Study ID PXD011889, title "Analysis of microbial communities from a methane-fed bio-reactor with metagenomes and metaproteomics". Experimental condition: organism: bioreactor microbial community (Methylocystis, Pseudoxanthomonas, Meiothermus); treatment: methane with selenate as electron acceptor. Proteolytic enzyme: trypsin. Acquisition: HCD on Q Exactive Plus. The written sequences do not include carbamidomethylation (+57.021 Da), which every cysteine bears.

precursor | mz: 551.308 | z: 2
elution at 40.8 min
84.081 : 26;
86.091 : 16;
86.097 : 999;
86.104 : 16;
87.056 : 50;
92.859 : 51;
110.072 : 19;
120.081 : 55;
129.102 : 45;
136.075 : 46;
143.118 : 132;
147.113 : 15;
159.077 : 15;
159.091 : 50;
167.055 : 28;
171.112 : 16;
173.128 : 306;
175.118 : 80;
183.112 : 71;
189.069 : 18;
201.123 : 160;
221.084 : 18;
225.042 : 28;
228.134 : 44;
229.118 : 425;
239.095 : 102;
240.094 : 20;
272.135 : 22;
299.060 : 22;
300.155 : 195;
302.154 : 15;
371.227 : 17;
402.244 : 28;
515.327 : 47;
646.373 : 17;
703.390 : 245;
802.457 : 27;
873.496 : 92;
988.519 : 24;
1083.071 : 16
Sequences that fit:
* IDAVGMILNR (high)
Modified residues: none; Precursor neutral mass: 1100.601 Da; Residues whose order the peaks leave open: L8-N9
Matched peaks:
| m/z | ion |
|---|---|
| 86.097 | immonium L/I |
| 87.056 | immonium N |
| 143.118 | internal AV-CO |
| 171.112 | internal AV |
| 175.118 | y1 |
| 189.069 | internal GM |
| 201.123 | a2 |
| 228.134 | internal LN |
| 229.118 | b2 |
| 272.135 | y2-NH3 |
| 300.155 | b3 |
| 302.154 | internal GMI |
| 402.244 | y3 |
| 515.327 | y4 |
| 646.373 | y5 |
| 703.390 | y6 |
| 802.457 | y7 |
| 873.496 | y8 |
| 988.519 | y9 |